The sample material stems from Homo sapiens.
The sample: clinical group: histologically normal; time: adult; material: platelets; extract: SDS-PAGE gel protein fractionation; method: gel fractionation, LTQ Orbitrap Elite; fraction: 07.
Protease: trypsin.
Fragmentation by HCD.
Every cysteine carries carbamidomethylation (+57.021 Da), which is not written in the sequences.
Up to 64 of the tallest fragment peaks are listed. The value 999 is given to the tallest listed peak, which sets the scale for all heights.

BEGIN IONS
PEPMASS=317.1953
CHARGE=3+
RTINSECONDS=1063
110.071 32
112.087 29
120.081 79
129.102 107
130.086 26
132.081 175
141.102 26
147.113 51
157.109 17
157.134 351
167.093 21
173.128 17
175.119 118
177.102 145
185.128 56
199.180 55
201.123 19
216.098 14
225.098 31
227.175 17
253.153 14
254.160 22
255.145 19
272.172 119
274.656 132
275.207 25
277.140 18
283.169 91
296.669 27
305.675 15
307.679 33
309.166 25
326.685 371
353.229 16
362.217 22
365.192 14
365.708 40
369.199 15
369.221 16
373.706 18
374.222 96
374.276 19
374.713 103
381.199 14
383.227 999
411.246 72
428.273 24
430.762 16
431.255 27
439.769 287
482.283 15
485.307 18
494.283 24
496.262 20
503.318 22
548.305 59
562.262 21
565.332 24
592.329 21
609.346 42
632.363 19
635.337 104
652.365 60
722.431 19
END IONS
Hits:
- ALLSHRPR (0.99)
Theoretical neutral mass: 948.5617 Da
Share of listed intensity explained: 75%
Cleavages seen: 7 of 7
From protein: Phosphoinositide 3-kinase regulatory subunit 6 (PIK3R6, Q5UE93)
Position in protein: 597-604
Species: Homo sapiens
Precursor neutral mass: 948.564 Da
Residues whose order the peaks leave open: none
Peaks accounted for: imm(H) at 110.07 | imm(R-NH3) at 112.09 | y1-H2O at 157.11 | a2 at 157.13 | internal LS-CO at 173.13 | y1 at 175.12 | b2 at 185.13 | internal LL-CO at 199.18 | internal LS at 201.12 | internal SH at 225.10 | internal LL at 227.18 | y2-H2O at 254.16 | y2-NH3 at 255.15 | y2 at 272.17 | y4-NH3(2+) at 274.66 | y4(2+) at 283.17 | y5(2+) at 326.69 | y6-H2O(2+) at 374.22 | y6-NH3(2+) at 374.71 | internal SHR at 381.20 | y6(2+) at 383.23 | y3-NH3 at 411.25 | y3 at 428.27 | y7-H2O(2+) at 430.76 | y7-NH3(2+) at 431.26 | y7(2+) at 439.77 | internal LSHR at 494.28 | y4-NH3 at 548.31 | y4 at 565.33 | y5-NH3 at 635.34 | y5 at 652.37